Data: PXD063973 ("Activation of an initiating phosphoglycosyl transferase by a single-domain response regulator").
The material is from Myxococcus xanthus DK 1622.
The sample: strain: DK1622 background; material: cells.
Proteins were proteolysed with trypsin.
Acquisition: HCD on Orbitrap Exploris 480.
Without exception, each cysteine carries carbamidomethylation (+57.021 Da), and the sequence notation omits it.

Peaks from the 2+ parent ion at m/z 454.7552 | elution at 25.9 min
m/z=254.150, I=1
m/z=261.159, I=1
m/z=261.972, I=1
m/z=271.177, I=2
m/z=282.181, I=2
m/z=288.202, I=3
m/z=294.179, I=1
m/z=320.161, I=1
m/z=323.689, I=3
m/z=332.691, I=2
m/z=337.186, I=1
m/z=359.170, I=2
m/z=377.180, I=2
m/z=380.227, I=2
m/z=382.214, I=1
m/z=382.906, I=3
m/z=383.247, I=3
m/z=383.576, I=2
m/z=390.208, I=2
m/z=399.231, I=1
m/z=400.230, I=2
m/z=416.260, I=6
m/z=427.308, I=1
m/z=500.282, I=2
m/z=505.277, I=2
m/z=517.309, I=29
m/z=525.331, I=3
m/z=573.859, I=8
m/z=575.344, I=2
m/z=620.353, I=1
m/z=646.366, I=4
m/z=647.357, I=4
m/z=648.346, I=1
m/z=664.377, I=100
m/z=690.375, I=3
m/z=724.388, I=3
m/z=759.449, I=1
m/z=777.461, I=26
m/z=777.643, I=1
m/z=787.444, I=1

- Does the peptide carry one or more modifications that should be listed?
  No, nothing to report.

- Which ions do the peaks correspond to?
  288.202 y2, 416.260 y3, 517.309 y4, 664.377 y5, 332.691 y5++, 777.461 y6, 271.177 y2-NH3, 399.231 y3-NH3, 500.282 y4-NH3, 646.366 y5-H2O, 323.689 y5-H2O++, 759.449 y6-H2O, 380.227 y6-H2O++, 261.159 int(LF), 359.170 int(FTQ-H2O), 377.180 int(FTQ)

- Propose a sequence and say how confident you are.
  {"MLFTQLR": "99%"}